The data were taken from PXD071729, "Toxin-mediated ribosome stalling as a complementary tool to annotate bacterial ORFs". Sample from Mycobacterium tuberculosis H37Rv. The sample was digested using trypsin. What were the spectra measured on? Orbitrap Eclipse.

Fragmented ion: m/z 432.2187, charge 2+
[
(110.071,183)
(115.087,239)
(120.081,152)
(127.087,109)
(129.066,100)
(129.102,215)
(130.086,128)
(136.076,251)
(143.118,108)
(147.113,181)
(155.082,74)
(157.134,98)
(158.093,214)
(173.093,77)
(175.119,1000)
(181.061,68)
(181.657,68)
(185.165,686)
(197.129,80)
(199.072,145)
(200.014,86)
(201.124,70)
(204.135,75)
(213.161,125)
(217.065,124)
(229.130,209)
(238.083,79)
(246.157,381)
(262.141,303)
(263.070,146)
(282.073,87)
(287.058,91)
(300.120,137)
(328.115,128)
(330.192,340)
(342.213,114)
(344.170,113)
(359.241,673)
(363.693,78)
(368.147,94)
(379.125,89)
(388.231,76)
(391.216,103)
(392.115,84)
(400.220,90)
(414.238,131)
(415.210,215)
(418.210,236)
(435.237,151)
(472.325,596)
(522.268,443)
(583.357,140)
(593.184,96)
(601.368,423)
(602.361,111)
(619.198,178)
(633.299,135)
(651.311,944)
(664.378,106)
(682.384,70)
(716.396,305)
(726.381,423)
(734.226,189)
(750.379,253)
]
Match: M[+15.9949]DEILAR (confidence 0.65); M[+15.9949]DELLAR (confidence 0.30)
Precursor neutral mass: 862.423 Da
Peak labels (top candidate): 158.093 = y_1-NH3, 175.119 = y_1, 199.072 = b_2-CH4SO, 229.130 = y_2-NH3, 246.157 = y_2, 263.070 = b_2, 328.115 = b_3-CH4SO, 342.213 = y_3-NH3, 359.241 = y_3, 392.115 = b_3, 400.220 = precursor-CH4SO++, 472.325 = y_4, 583.357 = y_5-H2O, 601.368 = y_5, 716.396 = y_6